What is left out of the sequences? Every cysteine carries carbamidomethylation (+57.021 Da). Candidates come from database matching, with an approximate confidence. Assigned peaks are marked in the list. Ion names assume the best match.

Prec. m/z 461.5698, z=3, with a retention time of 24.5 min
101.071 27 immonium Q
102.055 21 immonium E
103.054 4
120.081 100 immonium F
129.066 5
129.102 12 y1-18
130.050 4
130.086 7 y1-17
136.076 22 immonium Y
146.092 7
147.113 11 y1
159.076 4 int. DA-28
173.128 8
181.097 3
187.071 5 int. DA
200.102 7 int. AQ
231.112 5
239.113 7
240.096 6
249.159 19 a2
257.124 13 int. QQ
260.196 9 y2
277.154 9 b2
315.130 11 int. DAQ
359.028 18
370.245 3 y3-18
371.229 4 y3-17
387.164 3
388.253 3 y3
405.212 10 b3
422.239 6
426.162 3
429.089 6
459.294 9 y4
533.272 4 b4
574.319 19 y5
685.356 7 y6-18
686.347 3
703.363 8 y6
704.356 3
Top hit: YIQQFEDAQLK
ID confidence: secure, 99%
PTMs: none
Molecular formula: C63H95N15O20
Calculated monoisotopic mass: 1381.6878 Da
Mass error: -0.2 ppm
Matched intensity: 79%
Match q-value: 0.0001
Neutral mass: 1381.688 Da

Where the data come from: Conditions of this sample: organism: Helicobacter pylori. Cleaved with trypsin.